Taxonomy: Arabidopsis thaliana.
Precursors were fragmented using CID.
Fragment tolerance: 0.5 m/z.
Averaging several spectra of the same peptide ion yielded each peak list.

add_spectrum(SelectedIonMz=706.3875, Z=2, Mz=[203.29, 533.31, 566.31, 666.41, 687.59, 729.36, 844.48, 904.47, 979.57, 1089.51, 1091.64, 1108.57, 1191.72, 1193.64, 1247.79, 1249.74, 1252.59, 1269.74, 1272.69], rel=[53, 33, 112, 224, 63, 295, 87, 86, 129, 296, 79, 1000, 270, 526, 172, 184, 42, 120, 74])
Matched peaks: 904.47 -> b5 | 666.41 -> b3-18
Leading candidate: (+304.21)-TYDYGGK(+304.21) 60%